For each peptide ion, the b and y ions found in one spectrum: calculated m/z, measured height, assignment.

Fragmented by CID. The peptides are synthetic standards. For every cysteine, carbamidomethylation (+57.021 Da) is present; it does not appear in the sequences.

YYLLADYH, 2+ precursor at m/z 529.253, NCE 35
	peak 731.372 1000 "y6"
	peak 327.134 570 "b2"
	peak 618.288 500 "y5"
	peak 505.204 470 "y4"
	peak 440.218 390 "b3"
	peak 553.302 140 "b4"
	peak 319.140 120 "y2"
	peak 434.167 120 "y3"
	peak 447.721 80 "y7²⁺"
	peak 624.339 60 "b5"
	peak 739.366 60 "b6"
	peak 894.436 30 "y7"
	peak 253.106 20 "y4²⁺"
	peak 366.190 20 "y6²⁺"

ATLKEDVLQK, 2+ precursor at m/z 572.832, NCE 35
	peak 487.324 1000 "y4"
	peak 731.393 700 "y6"
	peak 859.488 330 "y7"
	peak 658.341 310 "b6"
	peak 870.493 260 "b8"
	peak 998.552 260 "b9"
	peak 757.409 220 "b7"
	peak 430.248 180 "y7²⁺"
	peak 602.351 180 "y5"
	peak 537.314 140 "y9²⁺"
	peak 972.572 120 "y8"
	peak 388.255 110 "y3"
	peak 543.314 90 "b5"
	peak 275.171 80 "y2"
	peak 414.271 30 "b4"
	peak 435.750 20 "b8²⁺"
	peak 499.779 20 "b9²⁺"
	peak 286.176 10 "b3"

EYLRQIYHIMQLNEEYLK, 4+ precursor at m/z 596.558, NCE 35
	peak 795.388 1000 "y6"
	peak 738.377 660 "b11²⁺"
	peak 681.345 640 "y5"
	peak 552.303 320 "y4"
	peak 584.289 320 "y9²⁺"
	peak 423.260 280 "y3"
	peak 568.296 200 "b13³⁺"
	peak 562.298 180 "b4"
	peak 674.348 180 "b10²⁺"
	peak 398.198 160 "y6²⁺"
	peak 611.310 140 "b14³⁺"
	peak 492.587 120 "b11³⁺"
	peak 697.707 120 "y16³⁺"
	peak 454.740 100 "y7²⁺"
	peak 530.282 100 "b12³⁺"
	peak 654.324 100 "b15³⁺"
	peak 908.472 100 "y7"
	peak 851.940 80 "b13²⁺"
	peak 1046.056 80 "y16²⁺"
	peak 260.197 60 "y2"
	peak 746.373 60 "b17³⁺"
	peak 790.893 60 "y12²⁺"
	peak 341.176 40 "y5²⁺"
	peak 483.756 40 "b7²⁺"
	peak 660.012 40 "y15³⁺"
	peak 709.361 40 "y11²⁺"
	peak 980.983 40 "b15²⁺"
	peak 1036.531 40 "y8"
	peak 1062.515 40 "b16²⁺"
	peak 518.769 20 "y8²⁺"
	peak 803.441 20 "b6"
	peak 916.462 20 "b14²⁺"

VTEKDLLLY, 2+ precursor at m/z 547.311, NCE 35
	peak 912.540 1000 "b8"
	peak 799.456 590 "b7"
	peak 456.774 450 "b8²⁺"
	peak 182.081 330 "y1"
	peak 295.165 270 "y2"
	peak 893.498 170 "y7"
	peak 686.372 80 "b6"
	peak 201.123 50 "b2"
	peak 400.232 50 "b7²⁺"
	peak 408.249 40 "y3"
	peak 764.455 40 "y6"
	peak 497.776 30 "y8²⁺"
	peak 994.546 30 "y8"
	peak 458.261 20 "b4"

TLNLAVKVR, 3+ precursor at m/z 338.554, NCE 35
	peak 400.261 1000 "y7²⁺"
	peak 456.803 210 "y8²⁺"
	peak 215.139 70 "b2"
	peak 572.388 30 "y5"
	peak 286.698 10 "y5²⁺"
	peak 402.282 10 "y3"
	peak 501.351 10 "y4"

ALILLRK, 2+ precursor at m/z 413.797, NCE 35
	peak 321.737 1000 "y5²⁺"
	peak 529.382 970 "y4"
	peak 642.466 850 "y5"
	peak 185.128 350 "b2"
	peak 298.213 260 "b3"
	peak 378.279 190 "y6²⁺"
	peak 416.298 170 "y3"
	peak 680.482 160 "b6"
	peak 303.214 90 "y2"
	peak 147.113 60 "y1"
	peak 265.195 20 "y4²⁺"
	peak 340.745 20 "b6²⁺"
	peak 524.381 10 "b5"

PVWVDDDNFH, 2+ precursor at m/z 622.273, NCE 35
	peak 1047.417 1000 "y8"
	peak 762.269 520 "y6"
	peak 861.337 440 "y7"
	peak 383.208 210 "b3"
	peak 532.215 190 "y4"
	peak 482.276 180 "b4"
	peak 524.212 170 "y8²⁺"
	peak 647.242 160 "y5"
	peak 597.303 140 "b5"
	peak 197.128 110 "b2"
	peak 1088.468 110 "b9"
	peak 712.330 90 "b6"
	peak 827.357 70 "b7"
	peak 417.188 60 "y3"
	peak 1146.485 50 "y9"
	peak 573.746 30 "y9²⁺"
	peak 303.145 20 "y2"
	peak 941.400 20 "b8"
	peak 381.638 10 "y6²⁺"

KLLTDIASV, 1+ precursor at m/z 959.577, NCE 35
	peak 755.466 1000 "b7"
	peak 684.429 720 "b6"
	peak 842.498 680 "b8"
	peak 571.345 330 "b5"
	peak 456.318 70 "b4"
	peak 355.270 50 "b3"
	peak 718.398 40 "y7"
	peak 605.314 30 "y6"
	peak 831.482 30 "y8"

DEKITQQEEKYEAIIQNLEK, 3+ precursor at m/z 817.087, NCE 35
	peak 982.502 1000 "y16²⁺"
	peak 744.425 860 "y6"
	peak 1039.044 840 "y17²⁺"
	peak 928.546 730 "y8"
	peak 857.509 570 "y7"
	peak 853.418 530 "b14²⁺"
	peak 1057.589 450 "y9"
	peak 761.357 410 "b12²⁺"
	peak 631.341 400 "y5"
	peak 1220.652 360 "y10"
	peak 909.960 330 "b15²⁺"
	peak 674.877 280 "y11²⁺"
	peak 796.876 260 "b13²⁺"
	peak 486.256 250 "b4"
	peak 973.989 250 "b16²⁺"
	peak 1152.074 240 "b19²⁺"
	peak 739.398 220 "y12²⁺"
	peak 1101.506 200 "b9"
	peak 503.282 180 "y4"
	peak 1087.552 170 "b18²⁺"
	peak 1103.092 170 "y18²⁺"
	peak 696.836 150 "b11²⁺"
	peak 1031.010 150 "b17²⁺"
	peak 715.362 110 "b6"
	peak 931.978 100 "y15²⁺"
	peak 972.463 100 "b8"
	peak 587.304 90 "b5"
	peak 843.421 90 "b7"
	peak 1229.601 90 "b10"
	peak 615.304 80 "b10²⁺"
	peak 373.172 50 "b3"
	peak 389.239 50 "y3"
	peak 867.949 50 "y14²⁺"
	peak 276.155 40 "y2"
	peak 803.920 40 "y13²⁺"
	peak 1348.747 40 "y11"
	peak 551.257 30 "b9²⁺"
	peak 610.830 30 "y10²⁺"
	peak 422.214 20 "b7²⁺"
	peak 529.298 20 "y9²⁺"
	peak 1477.790 20 "y12"
	peak 245.077 10 "b2"
	peak 294.155 10 "b5²⁺"
	peak 358.185 10 "b6²⁺"
	peak 1167.613 10 "y19²⁺"
	peak 1392.664 10 "b11"

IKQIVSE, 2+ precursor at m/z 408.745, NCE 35
	peak 235.092 1000 "y2"
	peak 582.397 980 "b5"
	peak 575.304 400 "y5"
	peak 483.329 350 "b4"
	peak 334.161 330 "y3"
	peak 669.429 290 "b6"
	peak 148.060 220 "y1"
	peak 242.186 210 "b2"
	peak 703.398 150 "y6"
	peak 370.245 90 "b3"
	peak 335.218 60 "b6²⁺"
	peak 352.203 50 "y6²⁺"
	peak 447.245 50 "y4"

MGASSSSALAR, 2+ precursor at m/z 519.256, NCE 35
	peak 778.405 1000 "y8"
	peak 691.373 930 "y7"
	peak 604.341 800 "y6"
	peak 434.170 680 "b5"
	peak 906.464 570 "y10"
	peak 260.106 510 "b3"
	peak 849.442 380 "y9"
	peak 189.069 260 "b2"
	peak 430.277 230 "y4"
	peak 347.138 210 "b4"
	peak 359.240 200 "y3"
	peak 246.156 190 "y2"
	peak 792.356 100 "b9"
	peak 175.119 80 "y1"
	peak 453.736 80 "y10²⁺"
	peak 425.225 60 "y9²⁺"
	peak 679.272 60 "b8"
	peak 863.393 50 "b10"
	peak 608.234 40 "b7"
	peak 389.706 30 "y8²⁺"
	peak 302.674 10 "y6²⁺"
	peak 346.190 10 "y7²⁺"